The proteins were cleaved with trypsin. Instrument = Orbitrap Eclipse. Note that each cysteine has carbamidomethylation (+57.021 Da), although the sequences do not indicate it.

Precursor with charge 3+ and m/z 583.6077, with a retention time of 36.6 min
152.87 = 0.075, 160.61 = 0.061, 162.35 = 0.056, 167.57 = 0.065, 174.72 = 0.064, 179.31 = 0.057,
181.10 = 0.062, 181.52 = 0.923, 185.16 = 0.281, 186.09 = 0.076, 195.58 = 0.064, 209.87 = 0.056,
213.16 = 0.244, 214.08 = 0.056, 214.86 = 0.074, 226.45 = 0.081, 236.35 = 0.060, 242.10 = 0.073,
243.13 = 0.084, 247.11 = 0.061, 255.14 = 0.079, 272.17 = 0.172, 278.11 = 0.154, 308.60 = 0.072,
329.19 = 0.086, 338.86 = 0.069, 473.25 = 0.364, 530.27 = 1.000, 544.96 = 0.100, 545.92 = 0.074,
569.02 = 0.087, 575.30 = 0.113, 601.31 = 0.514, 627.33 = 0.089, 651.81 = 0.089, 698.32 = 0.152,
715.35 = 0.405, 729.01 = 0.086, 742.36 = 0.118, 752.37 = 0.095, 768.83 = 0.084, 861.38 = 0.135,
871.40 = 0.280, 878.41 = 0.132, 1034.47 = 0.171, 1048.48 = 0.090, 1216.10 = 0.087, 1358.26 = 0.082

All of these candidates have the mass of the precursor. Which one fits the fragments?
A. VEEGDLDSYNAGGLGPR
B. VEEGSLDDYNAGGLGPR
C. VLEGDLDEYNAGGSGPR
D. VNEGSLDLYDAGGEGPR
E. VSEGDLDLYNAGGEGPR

Select C (VLEGDLDEYNAGGSGPR). The matched b and y ions number 2 for A, 2 for B, 13 for C, 2 for D and 2 for E.

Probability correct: 0.99
Peak labels:
m/z 185.16: a2
m/z 186.09: int. NA
m/z 213.16: b2
m/z 243.13: int. LE
m/z 255.14: y2-NH3
m/z 272.17: y2
m/z 278.11: int. YN
m/z 329.19: y3
m/z 473.25: y5
m/z 530.27: y6
m/z 601.31: y7
m/z 627.33: b6
m/z 698.32: y8-NH3
m/z 715.35: y8
m/z 742.36: b7
m/z 768.83: y15++
m/z 861.38: y9-NH3
m/z 871.40: b8
m/z 878.41: y9
m/z 1034.47: b9